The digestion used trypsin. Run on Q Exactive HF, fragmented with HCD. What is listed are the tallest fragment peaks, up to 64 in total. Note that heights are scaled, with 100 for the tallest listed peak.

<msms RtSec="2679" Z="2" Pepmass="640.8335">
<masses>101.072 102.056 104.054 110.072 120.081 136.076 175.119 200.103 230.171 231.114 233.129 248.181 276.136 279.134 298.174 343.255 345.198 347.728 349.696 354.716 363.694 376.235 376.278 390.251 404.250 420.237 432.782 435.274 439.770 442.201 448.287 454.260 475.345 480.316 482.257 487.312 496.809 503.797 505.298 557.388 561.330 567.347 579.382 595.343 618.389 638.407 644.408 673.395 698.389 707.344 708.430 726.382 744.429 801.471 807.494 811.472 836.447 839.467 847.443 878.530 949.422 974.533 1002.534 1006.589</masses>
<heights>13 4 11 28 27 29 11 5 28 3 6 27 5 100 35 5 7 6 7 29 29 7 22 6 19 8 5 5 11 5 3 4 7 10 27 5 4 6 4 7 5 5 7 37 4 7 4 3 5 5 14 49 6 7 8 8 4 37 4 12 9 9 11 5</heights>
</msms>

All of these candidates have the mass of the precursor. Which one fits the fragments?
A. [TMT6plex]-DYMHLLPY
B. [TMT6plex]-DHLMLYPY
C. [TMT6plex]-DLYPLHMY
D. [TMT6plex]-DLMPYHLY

(B)
For the b and y ions, the match counts are 4 for A, 10 for B, 1 for C and 1 for D.

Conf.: 95%
Peak annotations: 104.054 -> immonium M, 110.072 -> immonium H, 136.076 -> immonium Y, 230.171 -> whole tag, 279.134 -> y2, 345.198 -> b1, 363.694 -> b4^2, 420.237 -> b5^2, 442.201 -> y3, 454.260 -> a2, 482.257 -> b2, 567.347 -> a3, 595.343 -> b3, 698.389 -> a4, 726.382 -> b4, 811.472 -> a5, 839.467 -> b5, 974.533 -> a6, 1002.534 -> b6